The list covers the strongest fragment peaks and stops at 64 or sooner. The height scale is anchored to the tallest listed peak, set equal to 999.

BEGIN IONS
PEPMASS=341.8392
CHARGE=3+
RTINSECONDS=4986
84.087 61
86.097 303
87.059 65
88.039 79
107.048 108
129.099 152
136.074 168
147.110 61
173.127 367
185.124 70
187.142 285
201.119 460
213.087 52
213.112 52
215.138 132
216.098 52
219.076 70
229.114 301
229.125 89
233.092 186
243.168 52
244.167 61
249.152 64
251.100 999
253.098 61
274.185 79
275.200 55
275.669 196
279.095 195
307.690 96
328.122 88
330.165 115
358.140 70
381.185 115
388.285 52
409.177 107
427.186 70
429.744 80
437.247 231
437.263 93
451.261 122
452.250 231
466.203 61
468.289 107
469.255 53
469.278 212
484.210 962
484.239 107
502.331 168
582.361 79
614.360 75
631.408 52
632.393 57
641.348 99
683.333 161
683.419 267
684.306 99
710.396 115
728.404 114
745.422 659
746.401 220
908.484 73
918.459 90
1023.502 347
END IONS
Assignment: DYNENLKK - 0.90
PTMs: none
Explained intensity: 31%
Backbone bonds with an ion: 5 of 7
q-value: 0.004
Protein: Histidine--tRNA ligase (hisS, P56455)
Position in protein: 239-246
Taxon: Helicobacter pylori
Neutral mass: 1022.496 Da
Residues whose order the peaks leave open: N3-E4, L6-K7
Annotated peaks: 147.11 = y1, 388.29 = y3, 502.33 = y4, 745.42 = y6, 908.48 = y7, 279.10 = b2, 614.36 = y5-17, 728.40 = y6-17, 88.04 = a1, 251.10 = a2, 1023.50 = prec, 86.10 = L/I immonium, 136.07 = Y immonium

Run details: Conditions of this sample: organism: Helicobacter pylori. Proteolytic enzyme: trypsin.